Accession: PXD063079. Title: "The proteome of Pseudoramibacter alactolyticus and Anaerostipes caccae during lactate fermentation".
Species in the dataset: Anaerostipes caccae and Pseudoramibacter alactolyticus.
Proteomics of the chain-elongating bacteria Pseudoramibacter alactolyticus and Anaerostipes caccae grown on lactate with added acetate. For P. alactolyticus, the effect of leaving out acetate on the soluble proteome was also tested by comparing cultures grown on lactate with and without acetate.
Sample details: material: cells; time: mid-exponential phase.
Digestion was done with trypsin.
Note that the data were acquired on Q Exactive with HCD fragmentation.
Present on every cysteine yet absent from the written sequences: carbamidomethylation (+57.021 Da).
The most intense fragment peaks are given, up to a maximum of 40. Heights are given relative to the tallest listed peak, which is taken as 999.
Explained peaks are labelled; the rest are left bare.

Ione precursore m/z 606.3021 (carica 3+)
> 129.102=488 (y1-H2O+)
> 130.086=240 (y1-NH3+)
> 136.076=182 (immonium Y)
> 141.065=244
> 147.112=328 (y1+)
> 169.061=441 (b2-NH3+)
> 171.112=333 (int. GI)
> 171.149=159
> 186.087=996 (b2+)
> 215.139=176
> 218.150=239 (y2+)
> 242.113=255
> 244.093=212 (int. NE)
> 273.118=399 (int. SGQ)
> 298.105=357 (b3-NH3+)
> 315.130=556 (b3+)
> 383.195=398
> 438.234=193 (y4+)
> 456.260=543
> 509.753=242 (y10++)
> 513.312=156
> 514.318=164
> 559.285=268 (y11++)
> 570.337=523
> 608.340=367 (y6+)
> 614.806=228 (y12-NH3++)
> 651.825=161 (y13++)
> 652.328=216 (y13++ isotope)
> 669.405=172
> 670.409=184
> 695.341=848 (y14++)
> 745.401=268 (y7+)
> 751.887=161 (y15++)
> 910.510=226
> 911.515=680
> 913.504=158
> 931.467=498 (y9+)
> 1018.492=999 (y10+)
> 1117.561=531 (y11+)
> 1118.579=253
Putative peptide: ANELSGQVSGEHGIGYAK (99%)
Share of listed intensity explained: 69%
Cleavages seen: 12 of 17
Protein's organism: Anaerostipes caccae
Observed mass: 1815.884 Da